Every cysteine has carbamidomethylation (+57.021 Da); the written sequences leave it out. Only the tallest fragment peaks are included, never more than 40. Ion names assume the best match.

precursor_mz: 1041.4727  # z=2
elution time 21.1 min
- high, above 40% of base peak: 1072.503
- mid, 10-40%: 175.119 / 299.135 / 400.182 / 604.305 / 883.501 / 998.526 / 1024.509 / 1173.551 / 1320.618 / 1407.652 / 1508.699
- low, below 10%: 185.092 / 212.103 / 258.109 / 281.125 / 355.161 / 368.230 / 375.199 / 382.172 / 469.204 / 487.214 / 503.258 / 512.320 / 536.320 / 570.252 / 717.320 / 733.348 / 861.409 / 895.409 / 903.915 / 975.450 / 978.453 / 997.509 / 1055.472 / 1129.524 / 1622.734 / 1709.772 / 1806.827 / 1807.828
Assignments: 175.119 y1; 185.092 internal PS; 212.103 internal PN; 258.109 b3-H2O; 281.125 internal PSN-H2O; 299.135 internal PSN; 355.161 b4-H2O; 375.199 y3; 400.182 internal TPSN; 469.204 internal PNQE; 487.214 internal QETQ; 503.258 y4; 570.252 internal PNQET; 604.305 y5; 733.348 y6; 861.409 y7; 895.409 y16-NH3^2; 903.915 y16^2; 975.450 y8; 1055.472 y9-NH3; 1072.503 y9; 1173.551 y10; 1320.618 y11; 1407.652 y12; 1508.699 y13; 1622.734 y14; 1709.772 y15; 1806.827 y16; 1807.828 y16+i
Top hit: SSTPSNTSFTPNQETQAQ(+0.98)R (95%)
Modified residues: deamidation on Q18
Molecular formula: C84H132N26O36
Theoretical neutral mass: 2080.9298 Da
Mass error: +0.5 ppm
Explained intensity: 78%
Source protein: Myeloid cell nuclear differentiation antigen (MNDA, P41218)
Taxon: Homo sapiens
Order not fixed by the main ion series: S1-T3, A17-Q18

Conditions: The sample is from Homo sapiens. The sample: clinical group: histologically normal; time: adult; material: monocytes; extract: basic reversed-phase peptide fractionation; method: basic reversed-phase fractionation, LTQ Orbitrap Elite; fraction: 14. MS2 fragmentation method: HCD.